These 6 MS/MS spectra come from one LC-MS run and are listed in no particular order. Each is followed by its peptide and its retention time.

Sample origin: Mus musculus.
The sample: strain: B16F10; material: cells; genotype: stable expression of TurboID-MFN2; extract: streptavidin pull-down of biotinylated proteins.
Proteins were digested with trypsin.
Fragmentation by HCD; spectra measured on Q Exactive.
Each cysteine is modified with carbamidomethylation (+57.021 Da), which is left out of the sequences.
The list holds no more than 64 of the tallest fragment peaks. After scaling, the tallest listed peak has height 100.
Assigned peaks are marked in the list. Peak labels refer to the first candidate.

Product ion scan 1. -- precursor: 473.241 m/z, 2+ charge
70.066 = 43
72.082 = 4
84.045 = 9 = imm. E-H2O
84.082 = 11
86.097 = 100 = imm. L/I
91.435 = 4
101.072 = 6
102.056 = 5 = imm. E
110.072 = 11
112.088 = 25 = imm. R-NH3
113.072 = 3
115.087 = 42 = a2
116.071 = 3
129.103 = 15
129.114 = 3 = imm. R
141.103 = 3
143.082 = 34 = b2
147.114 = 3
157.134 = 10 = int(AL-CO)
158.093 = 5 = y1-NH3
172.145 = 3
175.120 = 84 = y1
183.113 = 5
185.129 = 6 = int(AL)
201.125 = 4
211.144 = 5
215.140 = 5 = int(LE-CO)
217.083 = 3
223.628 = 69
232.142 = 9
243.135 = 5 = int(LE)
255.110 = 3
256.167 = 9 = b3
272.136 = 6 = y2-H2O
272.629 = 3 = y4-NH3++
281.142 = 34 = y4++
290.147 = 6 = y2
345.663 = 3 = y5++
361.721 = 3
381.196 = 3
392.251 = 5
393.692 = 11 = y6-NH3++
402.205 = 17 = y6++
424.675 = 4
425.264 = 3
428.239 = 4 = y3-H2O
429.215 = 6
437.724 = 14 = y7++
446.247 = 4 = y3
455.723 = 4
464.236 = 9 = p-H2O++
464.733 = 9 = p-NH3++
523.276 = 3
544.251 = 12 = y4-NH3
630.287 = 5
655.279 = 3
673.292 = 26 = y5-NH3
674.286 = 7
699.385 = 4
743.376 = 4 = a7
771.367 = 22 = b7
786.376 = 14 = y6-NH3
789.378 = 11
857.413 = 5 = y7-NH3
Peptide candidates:
1. AALEDRDR - confident, 99%
RT: 13.3 min

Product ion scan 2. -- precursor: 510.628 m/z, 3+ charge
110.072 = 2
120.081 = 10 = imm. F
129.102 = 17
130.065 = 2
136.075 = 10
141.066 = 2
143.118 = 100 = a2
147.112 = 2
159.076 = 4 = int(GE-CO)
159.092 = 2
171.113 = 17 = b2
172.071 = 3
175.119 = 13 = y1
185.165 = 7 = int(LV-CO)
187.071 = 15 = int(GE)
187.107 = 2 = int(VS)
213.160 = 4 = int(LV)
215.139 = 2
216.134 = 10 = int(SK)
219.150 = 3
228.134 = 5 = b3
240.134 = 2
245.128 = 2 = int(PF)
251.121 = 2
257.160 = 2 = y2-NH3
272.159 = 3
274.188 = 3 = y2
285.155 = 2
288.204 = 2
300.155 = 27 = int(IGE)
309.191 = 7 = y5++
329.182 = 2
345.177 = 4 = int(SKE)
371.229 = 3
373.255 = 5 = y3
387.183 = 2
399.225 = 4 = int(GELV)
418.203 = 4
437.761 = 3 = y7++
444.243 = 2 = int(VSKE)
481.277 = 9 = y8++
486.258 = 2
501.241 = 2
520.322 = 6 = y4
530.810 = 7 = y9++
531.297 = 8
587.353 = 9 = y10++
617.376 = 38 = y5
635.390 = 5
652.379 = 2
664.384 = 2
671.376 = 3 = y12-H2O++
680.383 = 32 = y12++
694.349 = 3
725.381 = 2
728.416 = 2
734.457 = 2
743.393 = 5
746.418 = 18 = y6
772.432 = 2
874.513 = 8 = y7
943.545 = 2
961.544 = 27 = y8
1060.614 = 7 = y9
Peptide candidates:
1. GIGELVSKEPFVVR - confident, 99%
RT: 37.5 min

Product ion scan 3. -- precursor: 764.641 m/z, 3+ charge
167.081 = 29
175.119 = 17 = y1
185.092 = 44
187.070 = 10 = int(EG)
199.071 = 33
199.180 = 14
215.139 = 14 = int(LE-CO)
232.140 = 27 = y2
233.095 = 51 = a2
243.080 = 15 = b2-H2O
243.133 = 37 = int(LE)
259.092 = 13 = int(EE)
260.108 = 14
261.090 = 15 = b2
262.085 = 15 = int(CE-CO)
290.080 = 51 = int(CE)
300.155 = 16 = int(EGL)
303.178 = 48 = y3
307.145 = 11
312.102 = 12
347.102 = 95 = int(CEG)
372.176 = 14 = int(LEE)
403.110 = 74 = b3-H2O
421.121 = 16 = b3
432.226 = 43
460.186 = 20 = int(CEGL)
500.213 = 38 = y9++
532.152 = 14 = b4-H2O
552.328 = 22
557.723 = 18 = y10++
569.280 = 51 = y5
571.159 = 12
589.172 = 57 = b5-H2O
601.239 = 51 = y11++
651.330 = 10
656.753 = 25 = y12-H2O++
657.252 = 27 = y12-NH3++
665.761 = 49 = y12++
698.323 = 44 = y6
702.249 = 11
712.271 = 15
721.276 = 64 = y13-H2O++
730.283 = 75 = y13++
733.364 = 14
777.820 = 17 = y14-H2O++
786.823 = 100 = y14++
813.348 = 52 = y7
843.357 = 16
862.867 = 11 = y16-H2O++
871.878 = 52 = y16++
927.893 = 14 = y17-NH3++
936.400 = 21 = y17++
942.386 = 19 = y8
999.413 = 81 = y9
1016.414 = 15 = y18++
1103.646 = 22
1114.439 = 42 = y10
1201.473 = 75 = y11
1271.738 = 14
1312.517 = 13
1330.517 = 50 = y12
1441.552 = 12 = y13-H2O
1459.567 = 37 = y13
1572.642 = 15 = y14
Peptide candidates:
1. EMCEGLLEESDGEDEHEAGR - confident, 99%
RT: 29.2 min

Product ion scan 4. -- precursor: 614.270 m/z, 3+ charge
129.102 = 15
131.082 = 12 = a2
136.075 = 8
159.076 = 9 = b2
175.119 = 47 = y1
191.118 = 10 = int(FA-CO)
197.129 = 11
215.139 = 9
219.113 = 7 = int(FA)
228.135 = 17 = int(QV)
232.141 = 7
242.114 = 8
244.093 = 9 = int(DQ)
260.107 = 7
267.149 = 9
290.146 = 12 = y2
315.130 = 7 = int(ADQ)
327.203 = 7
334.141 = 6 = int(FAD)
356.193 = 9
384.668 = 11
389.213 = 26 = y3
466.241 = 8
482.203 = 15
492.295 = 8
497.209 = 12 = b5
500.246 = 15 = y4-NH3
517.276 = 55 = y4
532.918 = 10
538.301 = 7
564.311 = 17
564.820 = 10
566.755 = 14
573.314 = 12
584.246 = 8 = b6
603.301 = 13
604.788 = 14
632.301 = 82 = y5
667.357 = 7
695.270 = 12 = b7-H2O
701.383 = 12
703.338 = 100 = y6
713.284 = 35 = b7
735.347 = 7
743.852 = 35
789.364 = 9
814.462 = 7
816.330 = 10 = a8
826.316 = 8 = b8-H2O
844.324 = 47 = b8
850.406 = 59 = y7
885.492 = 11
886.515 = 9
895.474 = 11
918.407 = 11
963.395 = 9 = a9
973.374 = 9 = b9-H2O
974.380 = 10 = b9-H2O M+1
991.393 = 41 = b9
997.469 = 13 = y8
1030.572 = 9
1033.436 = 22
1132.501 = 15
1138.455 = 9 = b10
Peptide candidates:
1. SASNHSEMFFADQVDR - confident, 99%
RT: 31.9 min

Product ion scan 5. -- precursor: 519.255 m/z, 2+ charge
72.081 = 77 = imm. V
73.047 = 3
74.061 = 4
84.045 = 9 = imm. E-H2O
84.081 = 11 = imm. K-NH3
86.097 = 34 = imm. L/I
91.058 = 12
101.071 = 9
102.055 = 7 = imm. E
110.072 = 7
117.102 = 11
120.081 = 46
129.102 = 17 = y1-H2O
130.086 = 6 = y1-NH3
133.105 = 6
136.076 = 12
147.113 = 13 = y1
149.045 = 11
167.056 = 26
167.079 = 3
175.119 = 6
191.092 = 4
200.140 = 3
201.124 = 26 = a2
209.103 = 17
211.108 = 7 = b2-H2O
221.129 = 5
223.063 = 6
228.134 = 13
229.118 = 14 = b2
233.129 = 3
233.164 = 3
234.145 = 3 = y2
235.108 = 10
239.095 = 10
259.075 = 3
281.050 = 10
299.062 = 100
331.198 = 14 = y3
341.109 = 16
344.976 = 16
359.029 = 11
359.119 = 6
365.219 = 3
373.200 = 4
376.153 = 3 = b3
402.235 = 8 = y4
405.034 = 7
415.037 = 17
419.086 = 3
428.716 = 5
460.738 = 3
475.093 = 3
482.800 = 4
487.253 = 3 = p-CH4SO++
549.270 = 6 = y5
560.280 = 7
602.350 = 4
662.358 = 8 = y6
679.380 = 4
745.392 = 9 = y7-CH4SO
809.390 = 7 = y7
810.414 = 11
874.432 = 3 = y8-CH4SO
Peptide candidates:
1. VEM(ox)LM(ox)APSK - confident, 99%
RT: 28.0 min

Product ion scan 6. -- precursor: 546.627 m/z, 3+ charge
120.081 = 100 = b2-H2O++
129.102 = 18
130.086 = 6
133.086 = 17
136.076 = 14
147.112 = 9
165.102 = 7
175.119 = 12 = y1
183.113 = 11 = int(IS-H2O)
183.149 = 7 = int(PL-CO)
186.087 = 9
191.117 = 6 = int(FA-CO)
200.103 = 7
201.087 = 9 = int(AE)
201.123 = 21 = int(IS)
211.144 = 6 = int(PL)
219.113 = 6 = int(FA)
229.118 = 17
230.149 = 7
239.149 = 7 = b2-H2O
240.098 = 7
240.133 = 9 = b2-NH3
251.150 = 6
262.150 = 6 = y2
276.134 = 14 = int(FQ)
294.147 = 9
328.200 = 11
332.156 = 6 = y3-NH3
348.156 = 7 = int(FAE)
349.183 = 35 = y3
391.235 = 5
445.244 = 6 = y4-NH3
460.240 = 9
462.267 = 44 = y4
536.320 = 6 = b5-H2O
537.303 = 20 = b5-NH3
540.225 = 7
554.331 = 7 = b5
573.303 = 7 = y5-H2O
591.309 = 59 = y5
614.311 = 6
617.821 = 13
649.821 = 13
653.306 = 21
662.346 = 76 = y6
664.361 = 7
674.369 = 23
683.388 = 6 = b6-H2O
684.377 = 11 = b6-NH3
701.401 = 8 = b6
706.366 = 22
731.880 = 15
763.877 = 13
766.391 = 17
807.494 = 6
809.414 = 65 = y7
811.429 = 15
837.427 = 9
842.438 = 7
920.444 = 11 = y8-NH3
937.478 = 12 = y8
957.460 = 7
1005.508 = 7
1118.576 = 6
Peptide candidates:
1. QKSPLFQFAEISSR - confident, 99%
RT: 38.7 min